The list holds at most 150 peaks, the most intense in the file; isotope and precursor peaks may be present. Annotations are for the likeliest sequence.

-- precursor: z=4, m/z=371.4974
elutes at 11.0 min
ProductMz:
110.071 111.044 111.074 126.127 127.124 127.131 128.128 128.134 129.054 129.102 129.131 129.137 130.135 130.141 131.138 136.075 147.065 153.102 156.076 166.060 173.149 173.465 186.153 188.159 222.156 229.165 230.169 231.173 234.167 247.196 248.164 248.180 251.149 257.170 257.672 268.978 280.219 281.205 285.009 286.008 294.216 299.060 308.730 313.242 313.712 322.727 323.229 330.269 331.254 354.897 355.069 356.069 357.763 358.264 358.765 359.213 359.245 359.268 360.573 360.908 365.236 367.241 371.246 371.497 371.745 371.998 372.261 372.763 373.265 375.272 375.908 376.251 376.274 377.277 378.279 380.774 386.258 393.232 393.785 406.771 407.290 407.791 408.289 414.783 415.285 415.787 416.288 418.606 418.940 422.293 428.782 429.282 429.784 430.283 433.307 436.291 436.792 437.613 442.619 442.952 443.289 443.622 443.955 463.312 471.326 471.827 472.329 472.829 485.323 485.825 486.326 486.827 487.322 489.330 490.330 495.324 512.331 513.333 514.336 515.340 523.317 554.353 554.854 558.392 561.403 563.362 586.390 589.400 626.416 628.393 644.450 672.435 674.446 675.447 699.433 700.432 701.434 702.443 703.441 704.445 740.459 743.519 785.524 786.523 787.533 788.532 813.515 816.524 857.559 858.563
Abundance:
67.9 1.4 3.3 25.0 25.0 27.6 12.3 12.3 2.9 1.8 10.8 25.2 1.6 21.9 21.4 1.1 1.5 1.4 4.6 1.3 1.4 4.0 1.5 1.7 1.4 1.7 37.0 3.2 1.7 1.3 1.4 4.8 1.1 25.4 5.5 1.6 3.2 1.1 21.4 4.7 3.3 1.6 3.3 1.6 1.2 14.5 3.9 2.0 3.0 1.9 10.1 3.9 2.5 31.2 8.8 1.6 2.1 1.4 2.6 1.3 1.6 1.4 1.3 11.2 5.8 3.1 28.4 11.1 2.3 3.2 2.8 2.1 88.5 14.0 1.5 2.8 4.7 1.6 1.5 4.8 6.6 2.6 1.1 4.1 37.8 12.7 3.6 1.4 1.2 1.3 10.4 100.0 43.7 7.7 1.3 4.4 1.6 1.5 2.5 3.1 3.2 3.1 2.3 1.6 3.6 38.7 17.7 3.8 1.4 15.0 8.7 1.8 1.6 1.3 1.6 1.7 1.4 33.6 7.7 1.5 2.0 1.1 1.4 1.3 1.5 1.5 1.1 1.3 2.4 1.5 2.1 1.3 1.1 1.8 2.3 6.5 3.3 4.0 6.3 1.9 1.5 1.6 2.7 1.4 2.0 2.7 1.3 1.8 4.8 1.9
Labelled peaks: Imm-H (110.071); Imm-H iso1 (111.074); reporter ion (126.127); reporter ion (127.124); reporter ion (127.131); reporter ion (128.128); reporter ion (128.134); reporter ion (129.131); reporter ion (129.137); reporter ion (130.135); reporter ion (130.141); reporter ion (131.138); whole tag (230.169); whole tag iso1 (231.173); int. LH (251.149); y2^2+ (257.170); y2^2+ iso1 (257.672); b1^2+ (294.216); y3^2+ (313.712); b2^2+ (322.727); b2^2+ iso1 (323.229); y1-H2O (358.264); y1-NH3 (359.245); prec-NH3^4+ (367.241); prec^4+ (371.497); prec^4+ iso1 (371.745); prec^4+ iso2 (371.998); y1 (376.274); y1 iso1 (377.277); y1 iso2 (378.279); b4^2+ (429.282); b4^2+ iso1 (429.784); b4^2+ iso2 (430.283); b5^2+ (485.825); b5^2+ iso1 (486.326); b5^2+ iso2 (486.827); y2-H2O (495.324); y2 (513.333); y2 iso1 (514.336); y2 iso2 (515.340); b6^2+ (554.353); b6^2+ iso1 (554.854); y3 (626.416); b2 (644.450); y4 (740.459); b3 (743.519); b4 (857.559); b4 iso1 (858.563)
Top candidate: (tmt)-K(tmt)GVNLHK(tmt)
Assignment confidence: 99%
Mods: a TMT 6/10/11-plex tag on the N-terminus, a TMT 6/10/11-plex tag on K1 and a TMT 6/10/11-plex tag on K7
Formula: C59[13C]12H122N15[15N]3O15
Monoisotopic mass: 1481.9651 Da
Error: -3.1 ppm
Backbone bonds with an ion: 6 of 6
Neutral mass: 1481.960 Da
Order not fixed by the main ion series: none

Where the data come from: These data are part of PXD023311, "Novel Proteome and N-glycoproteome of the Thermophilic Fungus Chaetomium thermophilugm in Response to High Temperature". Sample source (organism): Thermochaetoides thermophila. Recorded for this sample: strain: CGMCC 3.17990; material: mycelium; medium: CCM medium; time: 3 days growth; temperature: 30, 50 and 55 °C mixed in one TMT set; fraction: 12. The peptides result from digestion with trypsin. Spectra from Q Exactive Plus, fragmentation method HCD.